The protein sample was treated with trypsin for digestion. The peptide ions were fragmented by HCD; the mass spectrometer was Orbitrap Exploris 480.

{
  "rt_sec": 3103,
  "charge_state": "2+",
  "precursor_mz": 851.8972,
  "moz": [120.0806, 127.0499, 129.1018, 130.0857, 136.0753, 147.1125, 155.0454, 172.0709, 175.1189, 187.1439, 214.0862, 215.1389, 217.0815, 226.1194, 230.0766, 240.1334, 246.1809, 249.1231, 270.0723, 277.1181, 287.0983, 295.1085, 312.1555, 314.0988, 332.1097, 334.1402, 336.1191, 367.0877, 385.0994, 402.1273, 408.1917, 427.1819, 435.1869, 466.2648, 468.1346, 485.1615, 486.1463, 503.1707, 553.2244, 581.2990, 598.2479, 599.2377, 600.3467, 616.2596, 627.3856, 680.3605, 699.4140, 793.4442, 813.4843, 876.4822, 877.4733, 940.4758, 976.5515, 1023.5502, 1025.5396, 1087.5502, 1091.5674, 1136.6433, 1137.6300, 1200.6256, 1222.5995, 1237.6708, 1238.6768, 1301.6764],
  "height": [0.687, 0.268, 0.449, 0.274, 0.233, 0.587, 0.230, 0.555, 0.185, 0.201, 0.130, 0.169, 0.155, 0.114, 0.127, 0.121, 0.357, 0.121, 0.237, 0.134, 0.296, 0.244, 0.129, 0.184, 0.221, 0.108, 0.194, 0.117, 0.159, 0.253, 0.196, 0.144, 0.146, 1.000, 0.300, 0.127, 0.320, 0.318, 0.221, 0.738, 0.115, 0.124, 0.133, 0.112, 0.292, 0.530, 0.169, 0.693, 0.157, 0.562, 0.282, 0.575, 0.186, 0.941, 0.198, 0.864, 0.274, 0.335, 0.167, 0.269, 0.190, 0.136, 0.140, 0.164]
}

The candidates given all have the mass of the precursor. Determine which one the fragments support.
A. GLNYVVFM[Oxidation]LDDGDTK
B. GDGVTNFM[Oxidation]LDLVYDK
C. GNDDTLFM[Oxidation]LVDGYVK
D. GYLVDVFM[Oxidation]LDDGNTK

Candidate C: GNDDTLFM[Oxidation]LVDGYVK. Ion matches (b and y): 2 for A, 2 for B, 15 for C and 1 for D.

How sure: 99%
Assignments:
y4+ 466.2648
y9-CH4SO+ 1023.5502
y9+ 1087.5502
y5+ 581.2990
y7+ 793.4442
immonium F 120.0806
y1+ 147.1125
y8+ 940.4758
y8-CH4SO+ 876.4822
b2+ 172.0709
y6+ 680.3605
y1-H2O+ 129.1018
y2+ 246.1809
b5-NH3+ 486.1463
b5+ 503.1707
b3+ 287.0983
y1-NH3+ 130.0857
y10+ 1200.6256
b4+ 402.1273
internal-FM[Oxidation] 295.1085
b3-NH3+ 270.0723
immonium Y 136.0753
b2-NH3+ 155.0454
internal-DDT 332.1097
internal-TL-CO 187.1439
internal-LFM[Oxidation] 408.1917
internal-DGY 336.1191
internal-DDT-H2O 314.0988
internal-TL 215.1389
y11+ 1301.6764
b4-NH3+ 385.0994
internal-DT 217.0815
internal-VDGY 435.1869
b5-H2O+ 485.1615
internal-ND 230.0766
b6-NH3+ 599.2377
b6-H2O+ 598.2479
b6+ 616.2596